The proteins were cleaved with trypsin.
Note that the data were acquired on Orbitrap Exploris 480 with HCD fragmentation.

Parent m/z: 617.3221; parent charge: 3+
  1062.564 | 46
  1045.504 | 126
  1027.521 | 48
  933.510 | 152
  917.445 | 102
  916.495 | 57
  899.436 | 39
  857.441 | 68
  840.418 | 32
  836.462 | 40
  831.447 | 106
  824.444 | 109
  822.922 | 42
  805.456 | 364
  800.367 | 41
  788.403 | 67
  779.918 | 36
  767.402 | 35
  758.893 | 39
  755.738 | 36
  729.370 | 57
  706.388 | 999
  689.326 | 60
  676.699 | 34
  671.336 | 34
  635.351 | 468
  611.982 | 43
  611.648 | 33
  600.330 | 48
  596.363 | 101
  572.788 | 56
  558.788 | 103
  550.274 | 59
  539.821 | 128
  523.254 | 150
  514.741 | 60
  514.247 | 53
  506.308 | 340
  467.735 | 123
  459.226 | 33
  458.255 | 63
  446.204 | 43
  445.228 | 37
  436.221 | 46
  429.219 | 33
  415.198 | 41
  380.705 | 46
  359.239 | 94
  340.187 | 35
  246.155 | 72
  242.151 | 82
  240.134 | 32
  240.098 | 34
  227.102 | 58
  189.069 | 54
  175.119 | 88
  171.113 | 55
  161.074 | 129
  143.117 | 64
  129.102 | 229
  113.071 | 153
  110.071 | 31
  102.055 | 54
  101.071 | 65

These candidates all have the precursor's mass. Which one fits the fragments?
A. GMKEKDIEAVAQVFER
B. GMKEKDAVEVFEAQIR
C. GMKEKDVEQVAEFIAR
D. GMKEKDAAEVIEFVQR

The answer is C. For the b and y ions, the match counts are 6 for A, 6 for B, 20 for C and 6 for D.

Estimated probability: 0.99
Annotated peaks:
mz,ion
706.388,y6
635.351,y5
805.456,y7
506.308,y4
933.510,y8
523.254,b9++
161.074,a2
1045.504,b9
831.447,y14++
917.445,b8
359.239,y3
175.119,y1
246.155,y2
788.403,b7
101.071,imm Q
143.117,internal-VA-CO
458.255,y8-H2O++
689.326,b6
514.741,b9-NH3++
916.495,y8-NH3
572.788,b10++
171.113,internal-VA
102.055,imm E
189.069,b2
514.247,b9-H2O++
1062.564,y9
611.982,prec-NH3+++ iso1
446.204,b4
822.922,y14-NH3++
899.436,b8-H2O
758.893,y13-NH3++
767.402,y13++
611.648,prec-NH3+++
459.226,b8++